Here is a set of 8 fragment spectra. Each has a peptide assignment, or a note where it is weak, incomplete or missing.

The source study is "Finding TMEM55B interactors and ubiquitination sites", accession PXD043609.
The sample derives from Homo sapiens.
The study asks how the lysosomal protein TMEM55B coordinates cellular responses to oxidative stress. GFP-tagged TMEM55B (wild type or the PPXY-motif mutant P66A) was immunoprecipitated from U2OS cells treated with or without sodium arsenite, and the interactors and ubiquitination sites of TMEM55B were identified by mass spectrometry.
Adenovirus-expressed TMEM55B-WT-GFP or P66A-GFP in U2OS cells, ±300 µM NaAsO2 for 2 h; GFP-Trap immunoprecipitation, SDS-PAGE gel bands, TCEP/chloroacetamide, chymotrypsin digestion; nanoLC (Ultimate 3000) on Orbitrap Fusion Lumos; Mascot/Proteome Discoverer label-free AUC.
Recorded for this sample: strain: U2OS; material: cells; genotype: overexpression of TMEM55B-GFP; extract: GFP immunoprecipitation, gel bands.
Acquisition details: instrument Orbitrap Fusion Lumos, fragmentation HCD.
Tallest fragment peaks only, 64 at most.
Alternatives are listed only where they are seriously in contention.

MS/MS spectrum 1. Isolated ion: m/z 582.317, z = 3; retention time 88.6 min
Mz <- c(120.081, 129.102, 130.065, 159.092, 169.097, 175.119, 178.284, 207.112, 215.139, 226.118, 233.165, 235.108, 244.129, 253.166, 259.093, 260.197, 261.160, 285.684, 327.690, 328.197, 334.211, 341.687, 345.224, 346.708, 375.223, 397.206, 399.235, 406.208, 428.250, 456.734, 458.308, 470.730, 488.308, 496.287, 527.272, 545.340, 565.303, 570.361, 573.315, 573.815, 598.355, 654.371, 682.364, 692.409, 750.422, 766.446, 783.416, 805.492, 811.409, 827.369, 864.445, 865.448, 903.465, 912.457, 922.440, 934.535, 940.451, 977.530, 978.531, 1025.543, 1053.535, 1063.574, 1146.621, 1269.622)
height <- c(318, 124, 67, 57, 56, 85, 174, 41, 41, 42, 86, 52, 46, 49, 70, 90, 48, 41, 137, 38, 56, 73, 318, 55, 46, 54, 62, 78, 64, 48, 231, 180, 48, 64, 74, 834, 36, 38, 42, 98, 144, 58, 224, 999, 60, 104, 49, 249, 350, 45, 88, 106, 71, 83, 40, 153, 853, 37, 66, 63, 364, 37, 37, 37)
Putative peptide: no peptide assigned

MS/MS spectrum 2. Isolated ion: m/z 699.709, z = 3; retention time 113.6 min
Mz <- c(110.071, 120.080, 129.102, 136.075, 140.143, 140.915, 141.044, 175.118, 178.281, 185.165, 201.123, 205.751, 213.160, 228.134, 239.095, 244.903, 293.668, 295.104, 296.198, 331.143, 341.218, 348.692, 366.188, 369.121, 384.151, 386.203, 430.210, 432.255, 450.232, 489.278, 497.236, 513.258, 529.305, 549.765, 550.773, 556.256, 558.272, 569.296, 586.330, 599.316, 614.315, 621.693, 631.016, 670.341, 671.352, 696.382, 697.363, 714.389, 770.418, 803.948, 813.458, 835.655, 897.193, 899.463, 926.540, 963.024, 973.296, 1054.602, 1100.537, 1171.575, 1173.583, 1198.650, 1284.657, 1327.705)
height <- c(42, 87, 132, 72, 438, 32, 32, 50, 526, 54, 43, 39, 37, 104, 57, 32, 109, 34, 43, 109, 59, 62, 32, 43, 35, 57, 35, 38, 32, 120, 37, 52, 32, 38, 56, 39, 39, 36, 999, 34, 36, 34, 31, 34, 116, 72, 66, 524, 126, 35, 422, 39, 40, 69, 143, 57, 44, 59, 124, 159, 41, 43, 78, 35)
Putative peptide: unassigned

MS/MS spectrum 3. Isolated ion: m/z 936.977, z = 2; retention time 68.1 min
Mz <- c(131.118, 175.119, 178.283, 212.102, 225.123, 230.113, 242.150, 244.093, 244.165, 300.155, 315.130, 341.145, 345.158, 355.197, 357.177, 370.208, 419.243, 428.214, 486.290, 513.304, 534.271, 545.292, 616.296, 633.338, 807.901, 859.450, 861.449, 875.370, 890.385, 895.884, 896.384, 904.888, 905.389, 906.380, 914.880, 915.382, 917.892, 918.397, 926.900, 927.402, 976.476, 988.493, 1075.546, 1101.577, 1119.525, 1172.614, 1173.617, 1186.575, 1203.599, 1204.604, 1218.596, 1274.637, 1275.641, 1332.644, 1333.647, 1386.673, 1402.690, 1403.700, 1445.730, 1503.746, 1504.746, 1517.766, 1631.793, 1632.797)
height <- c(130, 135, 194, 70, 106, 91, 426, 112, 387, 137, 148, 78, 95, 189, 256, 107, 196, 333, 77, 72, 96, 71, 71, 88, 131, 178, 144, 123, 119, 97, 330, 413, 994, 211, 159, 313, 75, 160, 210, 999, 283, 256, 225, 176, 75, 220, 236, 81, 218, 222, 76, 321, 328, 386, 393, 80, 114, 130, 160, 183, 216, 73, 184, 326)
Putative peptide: IQDALC(+57.02)ALESSQALEPK
Chance of being right: 0.99
Peak assignments:
- 225.123: b2-NH3
- 242.150: b2
- 244.165: y2
- 300.155: internal-DAL
- 315.130: internal-QDA
- 345.158: internal-ALC(+57.02)
- 355.197: y3-H2O
- 357.177: b3
- 428.214: b4
- 486.290: y4
- 859.450: y8
- 988.493: y9
- 1101.577: y10
- 1172.614: y11
- 1173.617: y11 M+1
- 1332.644: y12
- 1333.647: y12 M+1
- 1445.730: y13
- 1631.793: y15
- 1632.797: y15 M+1
Likely also present: LQQTQAQVDEVVDIMR/2 at m/z 936.98, with y1 175.119, b3 370.208, y3 419.243, y4 534.271, y5 633.338, y7 861.449, y8 976.476, y9 1075.546, y10 1203.599, y11 1274.637, y12 1402.690, y13 1503.746

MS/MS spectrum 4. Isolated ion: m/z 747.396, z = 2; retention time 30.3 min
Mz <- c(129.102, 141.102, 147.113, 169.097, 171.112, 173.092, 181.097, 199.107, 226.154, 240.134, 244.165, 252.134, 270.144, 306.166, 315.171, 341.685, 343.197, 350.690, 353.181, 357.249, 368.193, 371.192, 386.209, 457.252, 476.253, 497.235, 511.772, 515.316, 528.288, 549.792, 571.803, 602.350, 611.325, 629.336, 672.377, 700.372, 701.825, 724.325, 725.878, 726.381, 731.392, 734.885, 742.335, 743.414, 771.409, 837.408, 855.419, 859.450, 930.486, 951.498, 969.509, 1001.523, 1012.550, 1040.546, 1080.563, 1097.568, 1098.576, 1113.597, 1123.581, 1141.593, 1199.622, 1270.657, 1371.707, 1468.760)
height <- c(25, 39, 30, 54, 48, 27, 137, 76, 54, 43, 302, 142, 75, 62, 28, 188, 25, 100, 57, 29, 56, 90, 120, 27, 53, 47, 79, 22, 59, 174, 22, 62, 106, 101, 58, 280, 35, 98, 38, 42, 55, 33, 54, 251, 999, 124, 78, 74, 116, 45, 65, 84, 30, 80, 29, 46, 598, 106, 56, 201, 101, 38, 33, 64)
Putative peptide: unknown

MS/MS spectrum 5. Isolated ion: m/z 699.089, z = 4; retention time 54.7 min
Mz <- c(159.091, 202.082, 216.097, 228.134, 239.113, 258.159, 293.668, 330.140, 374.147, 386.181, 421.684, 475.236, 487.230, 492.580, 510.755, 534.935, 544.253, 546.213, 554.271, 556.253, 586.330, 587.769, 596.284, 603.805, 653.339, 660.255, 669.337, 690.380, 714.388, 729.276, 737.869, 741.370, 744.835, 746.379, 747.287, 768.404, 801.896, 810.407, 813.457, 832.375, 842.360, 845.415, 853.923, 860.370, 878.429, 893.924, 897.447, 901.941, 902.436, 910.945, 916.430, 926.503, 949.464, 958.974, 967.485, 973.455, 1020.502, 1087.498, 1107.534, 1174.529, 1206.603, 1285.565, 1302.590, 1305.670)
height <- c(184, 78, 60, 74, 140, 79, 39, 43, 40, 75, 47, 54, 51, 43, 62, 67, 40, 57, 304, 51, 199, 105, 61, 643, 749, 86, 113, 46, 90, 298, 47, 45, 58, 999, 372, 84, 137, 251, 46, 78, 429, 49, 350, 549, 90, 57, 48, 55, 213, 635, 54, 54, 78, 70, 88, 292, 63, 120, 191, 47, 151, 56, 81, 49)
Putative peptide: unassigned

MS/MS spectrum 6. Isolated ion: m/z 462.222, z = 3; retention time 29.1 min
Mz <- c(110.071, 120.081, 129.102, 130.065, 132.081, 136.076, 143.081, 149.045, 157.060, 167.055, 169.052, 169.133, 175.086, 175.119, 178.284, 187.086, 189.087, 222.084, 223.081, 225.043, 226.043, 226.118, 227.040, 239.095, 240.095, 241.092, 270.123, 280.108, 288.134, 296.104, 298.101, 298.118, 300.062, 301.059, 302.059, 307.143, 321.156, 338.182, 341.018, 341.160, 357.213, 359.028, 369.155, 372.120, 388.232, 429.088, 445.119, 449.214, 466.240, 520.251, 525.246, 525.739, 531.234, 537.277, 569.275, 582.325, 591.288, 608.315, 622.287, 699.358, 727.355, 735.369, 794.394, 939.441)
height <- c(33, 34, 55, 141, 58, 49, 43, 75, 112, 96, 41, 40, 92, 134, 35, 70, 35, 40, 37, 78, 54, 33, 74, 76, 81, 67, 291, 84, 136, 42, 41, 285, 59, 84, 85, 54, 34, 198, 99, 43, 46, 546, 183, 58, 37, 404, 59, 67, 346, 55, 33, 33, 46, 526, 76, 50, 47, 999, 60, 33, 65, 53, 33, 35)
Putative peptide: unidentified

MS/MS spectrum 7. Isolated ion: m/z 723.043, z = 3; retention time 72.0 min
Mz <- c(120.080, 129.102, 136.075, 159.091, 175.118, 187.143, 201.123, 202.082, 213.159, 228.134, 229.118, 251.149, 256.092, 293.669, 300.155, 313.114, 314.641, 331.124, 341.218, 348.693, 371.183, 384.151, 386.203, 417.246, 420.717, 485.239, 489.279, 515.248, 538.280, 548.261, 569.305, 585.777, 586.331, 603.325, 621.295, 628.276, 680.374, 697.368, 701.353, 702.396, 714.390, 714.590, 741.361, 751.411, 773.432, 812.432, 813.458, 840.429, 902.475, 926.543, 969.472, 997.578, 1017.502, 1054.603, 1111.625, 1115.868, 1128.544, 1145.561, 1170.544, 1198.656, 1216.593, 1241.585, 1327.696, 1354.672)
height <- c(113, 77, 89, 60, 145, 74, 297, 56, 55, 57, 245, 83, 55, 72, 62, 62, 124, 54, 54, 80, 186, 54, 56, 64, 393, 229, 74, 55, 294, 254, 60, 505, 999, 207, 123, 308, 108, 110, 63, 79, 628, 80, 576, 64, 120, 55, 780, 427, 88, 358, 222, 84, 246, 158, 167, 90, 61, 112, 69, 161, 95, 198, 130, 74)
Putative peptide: unknown

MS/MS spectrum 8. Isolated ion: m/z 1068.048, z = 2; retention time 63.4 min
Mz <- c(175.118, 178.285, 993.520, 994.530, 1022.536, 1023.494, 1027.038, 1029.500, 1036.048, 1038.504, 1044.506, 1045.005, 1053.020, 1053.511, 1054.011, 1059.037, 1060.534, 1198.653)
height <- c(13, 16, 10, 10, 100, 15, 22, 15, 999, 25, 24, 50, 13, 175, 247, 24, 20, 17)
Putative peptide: unassigned